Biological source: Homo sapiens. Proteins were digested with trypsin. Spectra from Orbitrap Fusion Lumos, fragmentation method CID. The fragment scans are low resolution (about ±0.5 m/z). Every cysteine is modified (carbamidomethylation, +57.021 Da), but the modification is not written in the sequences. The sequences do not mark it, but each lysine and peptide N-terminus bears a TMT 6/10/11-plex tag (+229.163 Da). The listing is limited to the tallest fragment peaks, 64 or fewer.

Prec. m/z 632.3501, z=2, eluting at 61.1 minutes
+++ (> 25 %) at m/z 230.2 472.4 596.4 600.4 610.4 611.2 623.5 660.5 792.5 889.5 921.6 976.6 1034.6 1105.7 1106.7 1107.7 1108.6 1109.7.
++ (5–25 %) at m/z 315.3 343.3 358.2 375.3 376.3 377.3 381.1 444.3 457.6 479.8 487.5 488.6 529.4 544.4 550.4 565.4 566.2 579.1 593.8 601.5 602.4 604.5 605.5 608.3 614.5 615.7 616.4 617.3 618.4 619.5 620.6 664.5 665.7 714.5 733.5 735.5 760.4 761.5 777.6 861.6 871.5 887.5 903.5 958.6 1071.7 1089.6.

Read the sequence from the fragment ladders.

The neutral mass calculated from the precursor m/z 632.3501 and charge 2+ is 1262.686 Da.

y ladder, starting at 19.018 for water plus a proton, read from the C-terminus:
y? 375.3: +356.3 = an unassigned stretch
y? 604.5: +229.2 = possibly D + N, or Q + T
y? 735.5: +131.0 = M
y? 792.5: +57.0 = G
y? 921.6: +129.1 = E
Subtracting the last y ion from MH+: 342.1 = L/I with the terminal +229.16

b series, read from the N-terminus, beginning at a proton (1.007):
b1 343.3: +342.3 = L/I with the terminal +229.16
b2 472.4: +129.1 = E
b3 529.4: +57.0 = G
b4 660.5: +131.1 = M
b5 761.5: +101.0 = T
b6 889.5: +128.0 = Q
b7 976.6: +87.1 = S
b8 1089.6: +113.0 = L/I
Step from the last b ion to MH+ less water: 156.1 = R

Peptide matched to the spectrum: IEGMTQSLR, computed mass 1262.686 Da. These steps cannot tell L from I.

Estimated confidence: 0.99
What each peak is: 623.5 is parent-18^2, 921.6 is y8, 792.5 is y7, 472.4 is b2, 976.6 is b7, 660.5 is b4, 889.5 is b6, 1089.6 is b8, 343.3 is b1, 761.5 is b5, 958.6 is b7-18, 315.3 is a1, 1071.7 is b8-18, 529.4 is b3, 604.5 is y5, 733.5 is a5, 444.3 is a2, 903.5 is y8-18, 871.5 is b6-18, 358.2 is y3-17, 735.5 is y6, 605.5 is y5 M+1, 861.6 is a6, 375.3 is y3